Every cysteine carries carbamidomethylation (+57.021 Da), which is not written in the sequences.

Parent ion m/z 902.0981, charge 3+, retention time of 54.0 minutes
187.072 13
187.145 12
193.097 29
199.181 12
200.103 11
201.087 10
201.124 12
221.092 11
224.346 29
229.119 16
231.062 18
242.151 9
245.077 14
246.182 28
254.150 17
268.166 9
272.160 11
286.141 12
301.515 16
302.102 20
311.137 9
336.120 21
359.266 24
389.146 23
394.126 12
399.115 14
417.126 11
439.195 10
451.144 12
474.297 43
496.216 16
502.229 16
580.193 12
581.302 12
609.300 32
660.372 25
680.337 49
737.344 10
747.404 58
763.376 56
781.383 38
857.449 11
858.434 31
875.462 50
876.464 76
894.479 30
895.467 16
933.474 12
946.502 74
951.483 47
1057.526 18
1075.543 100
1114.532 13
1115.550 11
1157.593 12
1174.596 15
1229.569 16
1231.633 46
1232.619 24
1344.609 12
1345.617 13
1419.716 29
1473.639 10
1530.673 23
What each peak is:
- 246.18: y2
- 359.27: y3
- 474.30: y4
- 660.37: y5
- 747.40: y6
- 875.46: y7
- 946.50: y8
- 1075.54: y9
- 1231.63: y11
- 439.20: b4
- 496.22: b5
- 609.30: b6
- 680.34: b7
- 781.38: b8
- 894.48: b9
- 951.48: b10
- 1229.57: b12
- 1344.61: b13
- 1473.64: b14
- 1530.67: b15
- 857.45: y7-18
- 858.43: y7-17
- 1057.53: y9-18
- 1157.59: y10-17
- 763.38: b8-18
- 876.46: b9-18
- 933.47: b10-18
- 581.30: a6
- 187.07: internal-EG
- 193.10: internal-GY-28
- 200.10: internal-AQ
- 201.09: internal-AE
- 201.12: internal-VE-28
- 221.09: internal-GY
- 229.12: internal-VE
- 231.06: internal-DD
- 242.15: internal-GLA
- 245.08: internal-DE
- 254.15: internal-TIG-18
- 272.16: internal-TIG
- 286.14: internal-EGV
- 336.12: internal-GYD
- 389.15: internal-SWD
- 394.13: internal-YDD
- 417.13: internal-DDEG
- 451.14: internal-GYDD
- 502.23: internal-SWDL
- 1345.62: b13 isotope
Sequence: TAEHGLATIGYDDEGVEAQSWDLVK, 0.99
Elemental formula: C118H178N30O43 | Monoisotopic mass: 2703.2664 Da | Error: +2.2 ppm | Bonds covered: 19 of 24 | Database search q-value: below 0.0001 | Source protein: TldD/PmbA family protein (OGH68_07895, A0ABY6I3C1)

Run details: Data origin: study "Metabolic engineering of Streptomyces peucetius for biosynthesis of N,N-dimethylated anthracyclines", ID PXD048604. The biological material was derived from Streptomyces peucetius subsp. caesius. Cleaved with trypsin. MS2 spectra: HCD, acquired on Q Exactive HF.